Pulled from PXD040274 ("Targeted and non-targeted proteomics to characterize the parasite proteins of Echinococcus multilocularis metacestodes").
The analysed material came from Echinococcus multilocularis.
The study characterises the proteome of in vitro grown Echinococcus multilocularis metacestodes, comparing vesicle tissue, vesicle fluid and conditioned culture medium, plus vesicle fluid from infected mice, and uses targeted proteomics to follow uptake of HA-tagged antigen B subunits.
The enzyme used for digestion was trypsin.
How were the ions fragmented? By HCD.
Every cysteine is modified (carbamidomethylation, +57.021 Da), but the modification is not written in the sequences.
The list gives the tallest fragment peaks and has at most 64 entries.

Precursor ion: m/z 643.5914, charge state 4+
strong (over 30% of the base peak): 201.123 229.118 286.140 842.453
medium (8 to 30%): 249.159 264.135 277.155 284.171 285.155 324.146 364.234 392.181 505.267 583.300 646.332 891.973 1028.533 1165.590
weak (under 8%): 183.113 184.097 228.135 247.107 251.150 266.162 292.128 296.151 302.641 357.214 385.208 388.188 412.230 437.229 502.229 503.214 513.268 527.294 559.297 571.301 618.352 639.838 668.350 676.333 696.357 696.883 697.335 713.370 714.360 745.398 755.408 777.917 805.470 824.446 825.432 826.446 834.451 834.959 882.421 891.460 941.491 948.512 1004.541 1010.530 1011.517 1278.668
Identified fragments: a2 201.123 | y7 842.453 | b2 229.118 | b3 286.140 | y8 1028.533 | internal YLD 392.181 | internal YL-CO 249.159 | y9 1165.590 | internal GVQ 285.155 | internal HW 324.146 | y5 646.332 | y2 284.171 | y9²⁺ 583.300 | internal YL 277.155 | internal YLDL 505.267 | internal LIH 364.234 | y14²⁺ 891.973 | internal QY-CO 264.135 | y12²⁺ 777.917 | internal IH 251.150 | y2-H2O 266.162 | internal HW-CO 296.151 | y4 559.297 | b4 385.208 | b6 676.333 | internal IHW 437.229 | a4 357.214 | y7-NH3 825.432 | y7-H2O 824.446 | y13²⁺+i 834.959 | y10 1278.668 | y6 745.398 | y8-H2O 1010.530 | internal QY 292.128 | y15²⁺ 948.512 | internal YLIH 527.294 | b5 513.268 | internal VQ 228.135 | y3 412.230 | y13²⁺ 834.451 | y8-NH3 1011.517 | y10²⁺ 639.838
Proposed sequence: DLGVQYLDLYLIHWPVSFQHK
Confidence in the match: 0.99
Close rivals: n/a
PTMs: none
Elemental formula: C124H179N29O31
Monoisotopic mass: 2570.3322 Da
Matched intensity: 84%
Backbone bonds with an ion: 17 of 20
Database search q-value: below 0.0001
Source protein: Aldo keto reductase family 1 member B4 (EmuJ_000156400, A0A087VZW9)
Protein positions: 129-149
Order taken from the database: D1-L2, Y10-L11, H20-K21